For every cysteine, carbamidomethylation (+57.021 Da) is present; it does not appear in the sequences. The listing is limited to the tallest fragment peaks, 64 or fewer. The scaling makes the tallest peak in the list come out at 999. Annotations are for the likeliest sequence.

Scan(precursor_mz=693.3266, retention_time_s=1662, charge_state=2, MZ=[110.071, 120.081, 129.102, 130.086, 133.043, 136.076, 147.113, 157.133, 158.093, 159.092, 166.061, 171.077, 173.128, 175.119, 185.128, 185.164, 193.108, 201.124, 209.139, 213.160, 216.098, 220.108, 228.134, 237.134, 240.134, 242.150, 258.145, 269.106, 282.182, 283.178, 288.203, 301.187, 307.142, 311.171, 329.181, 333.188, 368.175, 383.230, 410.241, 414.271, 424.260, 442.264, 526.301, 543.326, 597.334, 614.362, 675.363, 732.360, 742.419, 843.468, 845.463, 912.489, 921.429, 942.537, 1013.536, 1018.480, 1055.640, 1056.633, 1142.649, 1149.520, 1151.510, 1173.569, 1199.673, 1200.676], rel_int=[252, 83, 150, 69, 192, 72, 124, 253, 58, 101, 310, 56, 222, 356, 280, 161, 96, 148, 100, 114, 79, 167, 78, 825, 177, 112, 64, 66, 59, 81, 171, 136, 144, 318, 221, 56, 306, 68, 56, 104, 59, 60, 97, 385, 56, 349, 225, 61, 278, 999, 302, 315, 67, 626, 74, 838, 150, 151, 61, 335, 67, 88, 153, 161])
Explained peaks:
y1: 175.119
y2: 288.203
y5: 675.363
y7: 921.429
y8: 1018.480
y9: 1149.520
b2: 237.134
b3: 368.175
y1-NH3: 158.093
a2: 209.139
immonium H: 110.071
immonium C(cam): 133.043
Proposed peptide: VHMPMDCINIR - 0.99
Chemical formula: C57H96N18O16S3; Share of listed intensity explained: 30%; Cleavages seen: 6 of 10; Residues the ladder does not order: V1-H2, M5-D6, C7-N9

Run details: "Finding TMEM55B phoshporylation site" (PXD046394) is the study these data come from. The specimen is from Homo sapiens. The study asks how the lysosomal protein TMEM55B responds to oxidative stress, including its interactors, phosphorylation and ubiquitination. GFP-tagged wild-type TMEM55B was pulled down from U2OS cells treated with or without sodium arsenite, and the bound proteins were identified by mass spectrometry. Experimental condition: strain: U2OS; material: cells; genotype: TMEM55B wild type-GFP expression (adenovirus); extract: GFP pull-down, gel band, chymotrypsin digest. The fragmentation method was HCD, and the measurements were made on Orbitrap Fusion Lumos.